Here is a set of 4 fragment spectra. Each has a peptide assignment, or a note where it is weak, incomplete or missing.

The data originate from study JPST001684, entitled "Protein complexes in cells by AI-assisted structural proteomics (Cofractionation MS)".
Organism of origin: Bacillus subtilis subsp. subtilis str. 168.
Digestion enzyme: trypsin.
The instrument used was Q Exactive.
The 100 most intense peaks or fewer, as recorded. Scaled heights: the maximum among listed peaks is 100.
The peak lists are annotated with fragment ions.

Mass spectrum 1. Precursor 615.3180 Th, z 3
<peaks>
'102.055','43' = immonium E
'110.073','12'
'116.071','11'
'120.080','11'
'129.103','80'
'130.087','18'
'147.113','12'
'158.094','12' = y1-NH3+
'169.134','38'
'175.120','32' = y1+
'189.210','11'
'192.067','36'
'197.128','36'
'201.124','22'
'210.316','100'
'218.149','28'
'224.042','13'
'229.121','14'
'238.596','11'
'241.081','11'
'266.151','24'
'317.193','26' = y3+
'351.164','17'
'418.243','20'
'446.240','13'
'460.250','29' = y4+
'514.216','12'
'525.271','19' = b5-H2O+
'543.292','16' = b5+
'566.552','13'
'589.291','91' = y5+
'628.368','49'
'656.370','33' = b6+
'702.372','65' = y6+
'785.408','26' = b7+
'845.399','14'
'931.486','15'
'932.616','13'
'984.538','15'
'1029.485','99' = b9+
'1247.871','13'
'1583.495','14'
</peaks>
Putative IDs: {"RGDITIEEDLIEE[Methyl]AAR": "likely", "RGDITIEEDLIE[Methyl]EAAR": "long shot"}
The fragments leave the site open.

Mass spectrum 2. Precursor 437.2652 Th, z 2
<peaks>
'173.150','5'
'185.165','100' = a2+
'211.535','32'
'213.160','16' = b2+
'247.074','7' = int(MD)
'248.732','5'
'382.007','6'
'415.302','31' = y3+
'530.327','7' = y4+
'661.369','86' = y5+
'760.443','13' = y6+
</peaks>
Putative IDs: {"LVMDLIR[Methyl]": "likely", "LVMD[Methyl]LIR": "long shot"}
The fragments leave the site open.

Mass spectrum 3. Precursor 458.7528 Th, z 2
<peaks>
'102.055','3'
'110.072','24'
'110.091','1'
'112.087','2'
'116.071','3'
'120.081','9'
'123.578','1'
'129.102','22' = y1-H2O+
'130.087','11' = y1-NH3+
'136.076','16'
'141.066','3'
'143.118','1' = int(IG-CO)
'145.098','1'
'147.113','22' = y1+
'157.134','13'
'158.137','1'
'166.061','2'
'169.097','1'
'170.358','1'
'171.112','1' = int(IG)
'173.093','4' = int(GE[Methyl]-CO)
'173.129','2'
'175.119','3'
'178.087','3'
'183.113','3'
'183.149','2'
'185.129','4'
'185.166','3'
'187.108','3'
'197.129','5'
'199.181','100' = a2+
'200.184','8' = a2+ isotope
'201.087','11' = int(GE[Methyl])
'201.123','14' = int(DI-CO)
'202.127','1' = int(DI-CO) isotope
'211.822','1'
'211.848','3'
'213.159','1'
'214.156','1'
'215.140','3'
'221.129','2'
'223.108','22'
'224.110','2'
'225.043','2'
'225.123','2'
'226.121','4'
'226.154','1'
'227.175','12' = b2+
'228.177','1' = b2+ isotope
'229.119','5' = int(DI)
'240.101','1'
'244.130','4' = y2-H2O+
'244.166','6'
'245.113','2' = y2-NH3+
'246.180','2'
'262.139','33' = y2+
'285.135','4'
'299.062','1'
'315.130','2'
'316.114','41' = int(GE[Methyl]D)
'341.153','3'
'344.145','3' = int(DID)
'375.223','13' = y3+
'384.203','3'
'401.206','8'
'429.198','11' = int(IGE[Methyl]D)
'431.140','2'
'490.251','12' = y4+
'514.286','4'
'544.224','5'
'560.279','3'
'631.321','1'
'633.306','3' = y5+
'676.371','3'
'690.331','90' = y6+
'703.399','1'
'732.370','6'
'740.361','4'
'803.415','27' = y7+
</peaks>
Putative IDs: {"IIGE[Methyl]DIDK": "very likely"}
Molecular formula: C40H69N9O15 | Precursor mass error: -0.3 ppm | Cleavages seen: 7 of 7 | Residues the ladder does not order: none

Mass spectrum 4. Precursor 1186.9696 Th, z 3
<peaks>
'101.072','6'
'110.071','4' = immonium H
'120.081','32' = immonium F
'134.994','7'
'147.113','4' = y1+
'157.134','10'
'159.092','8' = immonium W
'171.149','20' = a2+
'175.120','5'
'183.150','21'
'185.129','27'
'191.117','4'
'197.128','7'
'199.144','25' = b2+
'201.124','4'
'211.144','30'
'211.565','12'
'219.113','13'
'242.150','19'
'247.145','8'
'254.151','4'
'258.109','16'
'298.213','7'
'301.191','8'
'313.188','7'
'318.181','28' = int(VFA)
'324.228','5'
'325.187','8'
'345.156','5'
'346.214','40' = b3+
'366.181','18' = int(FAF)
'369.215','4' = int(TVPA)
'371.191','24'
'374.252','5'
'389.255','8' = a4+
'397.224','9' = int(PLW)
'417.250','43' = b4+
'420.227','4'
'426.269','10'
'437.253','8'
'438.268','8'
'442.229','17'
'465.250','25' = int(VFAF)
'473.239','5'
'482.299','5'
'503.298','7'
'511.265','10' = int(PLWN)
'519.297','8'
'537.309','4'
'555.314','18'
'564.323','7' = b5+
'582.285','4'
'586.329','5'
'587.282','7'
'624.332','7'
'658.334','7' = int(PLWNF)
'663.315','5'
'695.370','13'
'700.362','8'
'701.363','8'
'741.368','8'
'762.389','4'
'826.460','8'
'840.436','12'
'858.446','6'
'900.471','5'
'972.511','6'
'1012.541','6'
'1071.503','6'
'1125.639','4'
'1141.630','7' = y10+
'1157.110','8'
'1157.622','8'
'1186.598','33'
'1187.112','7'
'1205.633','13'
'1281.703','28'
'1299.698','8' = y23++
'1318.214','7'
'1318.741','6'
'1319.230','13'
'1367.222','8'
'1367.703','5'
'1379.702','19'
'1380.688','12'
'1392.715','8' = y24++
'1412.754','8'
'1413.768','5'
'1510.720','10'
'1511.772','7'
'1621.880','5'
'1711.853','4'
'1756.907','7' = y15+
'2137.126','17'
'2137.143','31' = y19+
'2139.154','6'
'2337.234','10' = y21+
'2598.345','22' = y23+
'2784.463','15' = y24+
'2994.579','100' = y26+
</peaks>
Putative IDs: {"VVFAFPLWNFTVPAVLHTYVDYLSRAGVTFK with an M+1 precursor": "very likely"}
Molecular formula: C175H253N39O41 | Cleavages seen: 11 of 30 | Residues the ladder does not order: P6-L7, N9-F10, T11-V12, P13-L16, H17-D21, Y22-F30